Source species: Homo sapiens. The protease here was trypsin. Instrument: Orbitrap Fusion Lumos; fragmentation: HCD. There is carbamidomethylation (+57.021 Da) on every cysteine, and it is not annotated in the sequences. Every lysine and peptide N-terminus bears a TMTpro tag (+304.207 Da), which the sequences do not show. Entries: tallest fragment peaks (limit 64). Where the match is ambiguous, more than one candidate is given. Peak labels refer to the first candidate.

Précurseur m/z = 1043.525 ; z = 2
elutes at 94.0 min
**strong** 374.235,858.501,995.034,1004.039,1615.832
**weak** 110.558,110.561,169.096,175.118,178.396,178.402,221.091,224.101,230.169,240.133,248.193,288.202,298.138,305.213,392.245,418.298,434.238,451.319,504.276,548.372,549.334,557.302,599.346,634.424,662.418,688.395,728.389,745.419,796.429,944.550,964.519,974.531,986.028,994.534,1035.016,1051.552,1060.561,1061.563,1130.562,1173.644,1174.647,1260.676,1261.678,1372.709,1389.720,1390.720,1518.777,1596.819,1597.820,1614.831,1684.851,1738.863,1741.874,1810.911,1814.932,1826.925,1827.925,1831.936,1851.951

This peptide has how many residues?
Residues: 16.

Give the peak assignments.
175.118	y1
288.202	y2
504.276	y4
688.395	y6
745.419	y7
858.501	y8
1060.561	y10
1173.644	y11
1260.676	y12
1389.720	y13
1614.831	y15
1596.819	y15-18
599.346	b3-98
728.389	b4-98
1130.562	b8-98
994.534	parent-98^2+
1035.016	parent-17^2+
305.213	intact tag
1061.563	y10 iso1
1174.647	y11 iso1

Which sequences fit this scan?
S[Phospho]PQESLSDLGAIESLR
Est. probability: 99%
Competing matches: none close

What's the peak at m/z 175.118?
m/z: 175.118 | Ion: y1 | Description: the last residue (R), charge 1+

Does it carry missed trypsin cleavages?
Zero missed sites.

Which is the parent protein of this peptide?
Syndetin (VPS50, Q96JG6), residues 15 to 30.